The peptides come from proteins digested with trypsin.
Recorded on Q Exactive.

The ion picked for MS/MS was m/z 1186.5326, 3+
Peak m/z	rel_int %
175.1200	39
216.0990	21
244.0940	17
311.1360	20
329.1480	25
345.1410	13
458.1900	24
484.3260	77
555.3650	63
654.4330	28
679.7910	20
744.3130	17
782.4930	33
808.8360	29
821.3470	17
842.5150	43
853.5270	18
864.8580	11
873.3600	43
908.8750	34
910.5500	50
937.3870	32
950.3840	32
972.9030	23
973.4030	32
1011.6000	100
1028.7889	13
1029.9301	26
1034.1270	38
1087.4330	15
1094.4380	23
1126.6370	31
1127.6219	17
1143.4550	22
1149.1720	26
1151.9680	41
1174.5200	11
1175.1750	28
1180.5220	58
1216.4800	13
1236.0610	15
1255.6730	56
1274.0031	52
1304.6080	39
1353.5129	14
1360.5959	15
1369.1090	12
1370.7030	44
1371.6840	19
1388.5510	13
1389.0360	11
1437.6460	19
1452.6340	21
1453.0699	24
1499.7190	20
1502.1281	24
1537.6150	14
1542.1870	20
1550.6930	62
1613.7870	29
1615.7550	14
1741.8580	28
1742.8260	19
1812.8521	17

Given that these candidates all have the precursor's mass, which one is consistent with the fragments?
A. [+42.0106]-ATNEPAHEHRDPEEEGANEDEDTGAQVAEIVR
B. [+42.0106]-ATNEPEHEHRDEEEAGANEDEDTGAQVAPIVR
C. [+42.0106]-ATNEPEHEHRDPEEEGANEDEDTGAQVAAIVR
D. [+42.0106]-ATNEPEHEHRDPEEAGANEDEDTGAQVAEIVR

[+42.0106]-ATNEPEHEHRDEEEAGANEDEDTGAQVAPIVR, listed as B.

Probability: 99%
Assigned peaks: {"1011.6000": "y10", "484.3260": "y4", "555.3650": "y5", "1550.6930": "y28 2+", "1180.5220": "p-H2O 3+", "1255.6730": "y12", "1274.0031": "b22 2+", "910.5500": "y9", "1370.7030": "y13", "873.3600": "b14 2+", "1151.9680": "b20 2+", "175.1200": "y1", "1304.6080": "y24 2+", "908.8750": "b15 2+", "782.4930": "y7", "950.3840": "b8", "937.3870": "b16 2+", "973.4030": "b17 2+ isotope", "1126.6370": "y11", "1613.7870": "y15", "808.8360": "b13 2+", "654.4330": "y6", "1741.8580": "y17", "1029.9301": "b18 2+", "329.1480": "b3", "1502.1281": "b27 2+", "458.1900": "b4", "972.9030": "b17 2+", "1094.4380": "b19 2+", "1143.4550": "b20-NH3 2+", "216.0990": "internal-TN", "679.7910": "b11 2+", "311.1360": "b3-H2O", "1499.7190": "y14", "1542.1870": "y28-NH3 2+", "1437.6460": "y26 2+", "853.5270": "y8", "821.3470": "b7", "1812.8521": "y18", "244.0940": "internal-NE", "744.3130": "b12 2+", "1236.0610": "y23 2+", "1360.5959": "y25-NH3 2+", "1087.4330": "b9", "1537.6150": "b28 2+", "345.1410": "internal-TNE", "1216.4800": "b21 2+", "1388.5510": "b25 2+", "1369.1090": "y25 2+"}